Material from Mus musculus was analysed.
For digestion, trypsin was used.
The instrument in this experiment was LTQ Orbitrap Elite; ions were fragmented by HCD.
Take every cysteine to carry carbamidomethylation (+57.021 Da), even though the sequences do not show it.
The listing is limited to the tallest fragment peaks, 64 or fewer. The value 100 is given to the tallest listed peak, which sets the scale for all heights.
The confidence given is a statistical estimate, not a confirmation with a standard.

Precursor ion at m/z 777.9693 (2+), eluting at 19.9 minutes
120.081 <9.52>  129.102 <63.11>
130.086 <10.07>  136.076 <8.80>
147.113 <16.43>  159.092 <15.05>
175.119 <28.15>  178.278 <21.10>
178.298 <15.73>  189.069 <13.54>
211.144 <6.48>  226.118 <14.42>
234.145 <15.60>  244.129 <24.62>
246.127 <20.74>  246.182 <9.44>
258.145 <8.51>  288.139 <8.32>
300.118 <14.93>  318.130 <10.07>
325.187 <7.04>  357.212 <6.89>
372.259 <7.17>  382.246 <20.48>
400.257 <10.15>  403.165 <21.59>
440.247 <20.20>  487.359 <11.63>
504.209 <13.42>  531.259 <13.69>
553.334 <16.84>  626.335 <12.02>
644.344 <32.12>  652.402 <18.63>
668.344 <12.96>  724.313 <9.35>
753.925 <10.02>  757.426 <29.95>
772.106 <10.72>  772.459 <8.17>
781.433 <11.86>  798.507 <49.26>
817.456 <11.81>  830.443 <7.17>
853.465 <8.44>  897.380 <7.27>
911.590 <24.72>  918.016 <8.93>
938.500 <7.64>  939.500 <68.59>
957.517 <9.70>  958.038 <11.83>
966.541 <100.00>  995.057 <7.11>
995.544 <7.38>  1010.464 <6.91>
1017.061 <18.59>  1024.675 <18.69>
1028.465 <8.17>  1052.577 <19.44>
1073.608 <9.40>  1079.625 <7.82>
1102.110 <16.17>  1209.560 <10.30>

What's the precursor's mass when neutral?
The calculation (m/z − 1.00728) × 2 returns 1553.924 Da.

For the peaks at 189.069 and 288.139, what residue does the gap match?
The spacing of 99.070 matches valine (V), whose residue mass is 99.068.

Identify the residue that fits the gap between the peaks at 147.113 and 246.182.
The gap is 99.069, which matches valine (V), residue mass 99.068.

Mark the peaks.
147.113 (y1 +K), 246.182 (y2 +V), 487.359 (y4 +KL), 798.507 (y7 +PVD), 911.590 (y8 +I), 1024.675 (y9 +I), 189.069 (b2 +MG), 288.139 (b3 +V), 403.165 (b4 +D), 531.259 (b5 +K), 644.344 (b6 +I), 757.426 (b7 +I), 129.102 (y1-H2O), 130.086 (y1-NH3), 626.335 (b6-H2O), 357.212 (int. DKI), 440.247 (int. PVDK), 553.334 (int. PVDKL), 652.402 (int. PVDKLV)

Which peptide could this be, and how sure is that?
MGVDKIIPVDKLVK - 99%
Another precursor seems to contribute: TSEWIGTIVEQHR, 2+, precursor 778.40. Ions: 175.119 (y1), 318.130 (b3), 504.209 (b4), 668.344 (y5), 781.433 (y6), 939.500 (y8), 1052.577 (y9)